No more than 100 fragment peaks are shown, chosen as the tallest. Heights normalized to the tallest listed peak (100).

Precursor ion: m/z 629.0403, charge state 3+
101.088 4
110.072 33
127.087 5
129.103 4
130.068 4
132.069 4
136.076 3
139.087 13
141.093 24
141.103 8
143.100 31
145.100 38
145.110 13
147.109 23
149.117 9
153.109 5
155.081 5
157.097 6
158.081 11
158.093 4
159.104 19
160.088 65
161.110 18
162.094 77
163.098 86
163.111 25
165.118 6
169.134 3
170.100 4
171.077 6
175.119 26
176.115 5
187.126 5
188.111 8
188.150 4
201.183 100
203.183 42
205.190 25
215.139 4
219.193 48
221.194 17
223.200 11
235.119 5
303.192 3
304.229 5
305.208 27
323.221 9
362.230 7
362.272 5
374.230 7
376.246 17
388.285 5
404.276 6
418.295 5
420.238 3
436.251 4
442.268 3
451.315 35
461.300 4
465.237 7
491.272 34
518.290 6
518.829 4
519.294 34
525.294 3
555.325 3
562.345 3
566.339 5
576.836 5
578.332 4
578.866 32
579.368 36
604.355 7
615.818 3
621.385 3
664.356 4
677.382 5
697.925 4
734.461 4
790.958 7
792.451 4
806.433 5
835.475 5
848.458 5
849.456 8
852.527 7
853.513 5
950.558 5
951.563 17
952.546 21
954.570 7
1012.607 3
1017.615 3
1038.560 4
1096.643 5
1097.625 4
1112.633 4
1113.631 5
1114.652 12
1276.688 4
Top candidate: (itraq8)-ADIK(itraq8)GPEDK(itraq8), 90%
Modified residues: an iTRAQ 8-plex tag on the N-terminus, an iTRAQ 8-plex tag on K4 and an iTRAQ 8-plex tag on K9
Elemental formula: C62[13C]21H141N20[15N]3O25
Monoisotopic mass: 1884.1085 Da
Share of listed intensity explained: 10%
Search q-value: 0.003
Protein match: ATP synthase F(1) complex subunit gamma, mitochondrial (ATP5F1C, P36542)
Location: 80-88
Observed mass: 1884.099 Da
Fragment assignments: 305.21 is tag ion, 376.25 is b1, 451.32 is y1, 491.27 is b2, 518.83 is b4^2, 566.34 is y2, 604.36 is b3, 697.93 is y7^2, 849.46 is y5

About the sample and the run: In terms of species, the sample is from Homo sapiens. The sample: material: uterosacral ligament connective tissue. The peptides come from proteins digested with trypsin. The instrument used was Q Exactive.